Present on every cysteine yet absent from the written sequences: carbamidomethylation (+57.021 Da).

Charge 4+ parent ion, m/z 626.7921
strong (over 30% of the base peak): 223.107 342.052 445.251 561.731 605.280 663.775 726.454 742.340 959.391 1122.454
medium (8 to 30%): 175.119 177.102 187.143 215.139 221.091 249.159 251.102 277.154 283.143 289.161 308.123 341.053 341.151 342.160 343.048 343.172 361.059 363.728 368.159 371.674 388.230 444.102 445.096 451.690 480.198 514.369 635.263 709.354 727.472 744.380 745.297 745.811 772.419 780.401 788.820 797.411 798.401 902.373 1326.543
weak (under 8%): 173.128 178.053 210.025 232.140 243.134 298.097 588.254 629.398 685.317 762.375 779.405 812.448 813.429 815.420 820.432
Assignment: LTTGK(+43.01)EAALSYGFYGCHCGVGGR
Match confidence: 85%
Next best: something unlisted, 15%
Modified residues: carbamylation on K5
Error: +0.8 ppm
Matched intensity: 68%
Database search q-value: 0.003
Protein's organism: Homo sapiens
Precursor neutral mass: 2503.139 Da
Order not shown by the fragments: L1-T2, T3-A7, S10-Y11
Assigned peaks:
  175.119 y1
  232.140 y2
  289.161 y3
  388.230 y4
  445.251 y5
  605.280 y6
  742.340 y7
  371.674 y7^2
  902.373 y8
  451.690 y8^2
  959.391 y9
  480.198 y9^2
  1122.454 y10
  561.731 y10^2
  635.263 y11^2
  1326.543 y12
  663.775 y12^2
  788.820 y14^2
  215.139 b2
  744.380 b7
  815.420 b8
  588.254 y6-NH3
  797.411 b8-H2O
  798.401 b8-NH3
  187.143 a2
  221.091 internal YG
  223.107 internal SY-CO
  251.102 internal SY
  298.097 internal CH
  308.123 internal SYG
  368.159 internal YGF

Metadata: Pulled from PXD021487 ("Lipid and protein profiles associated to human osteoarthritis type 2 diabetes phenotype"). Organism of origin: Homo sapiens. Conditions of this sample: material: cartilage tissue; clinical group: osteoarthritis; extract: tryptic peptide digest. Peptides were produced with trypsin as the protease. Instrument = Q Exactive; fragmentation = HCD.